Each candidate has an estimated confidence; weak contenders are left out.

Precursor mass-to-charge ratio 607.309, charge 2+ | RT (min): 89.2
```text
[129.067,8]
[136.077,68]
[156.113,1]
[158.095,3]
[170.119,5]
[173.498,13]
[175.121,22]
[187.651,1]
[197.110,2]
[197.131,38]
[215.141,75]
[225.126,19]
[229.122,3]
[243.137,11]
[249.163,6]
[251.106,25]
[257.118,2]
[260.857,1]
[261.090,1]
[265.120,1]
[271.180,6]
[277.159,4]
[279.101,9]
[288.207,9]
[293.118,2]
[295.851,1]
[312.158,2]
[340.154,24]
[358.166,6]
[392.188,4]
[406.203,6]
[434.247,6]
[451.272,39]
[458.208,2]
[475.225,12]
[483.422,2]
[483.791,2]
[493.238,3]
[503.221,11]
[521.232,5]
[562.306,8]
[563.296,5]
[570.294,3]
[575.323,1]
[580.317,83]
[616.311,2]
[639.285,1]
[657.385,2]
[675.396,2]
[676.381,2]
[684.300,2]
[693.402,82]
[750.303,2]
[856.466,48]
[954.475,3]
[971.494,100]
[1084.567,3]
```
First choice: EIDYLEYLR
Probability correct: 0.99
Also possible: none in contention
PTMs: none
Molecular formula: C56H84N12O18
Monoisotopic mass: 1212.6027 Da
Measured neutral mass: 1212.603 Da
Peak annotations: 136.077 -> imm(Y) | 158.095 -> y1-NH3+ | 175.121 -> y1+ | 215.141 -> a2+ | 225.126 -> b2-H2O+ | 229.122 -> ID internal | 243.137 -> b2+ | 249.163 -> YL-CO internal | 251.106 -> DY-CO internal | 265.120 -> EY-CO internal | 271.180 -> y2-NH3+ | 277.159 -> YL internal | 279.101 -> DY internal | 288.207 -> y2+ | 293.118 -> EY internal | 340.154 -> b3-H2O+ | 358.166 -> b3+ | 392.188 -> IDY internal | 406.203 -> YLE internal | 434.247 -> y3-NH3+ | 451.272 -> y3+ | 493.238 -> a4+ | 503.221 -> b4-H2O+ | 521.232 -> b4+ | 562.306 -> y4-H2O+ | 580.317 -> y4+ | 616.311 -> b5-H2O+ | 675.396 -> y5-H2O+ | 676.381 -> y5-NH3+ | 693.402 -> y5+ | 856.466 -> y6+ | 954.475 -> y7-NH3+ | 971.494 -> y7+

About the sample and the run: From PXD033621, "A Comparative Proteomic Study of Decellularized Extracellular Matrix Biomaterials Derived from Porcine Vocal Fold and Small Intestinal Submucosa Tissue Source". Sampled organism(s): Sus scrofa. Experimental condition: material: small intestinal submucosa; treatment: decellularized (commercial). Digestion: trypsin. Spectrometer: Orbitrap Fusion.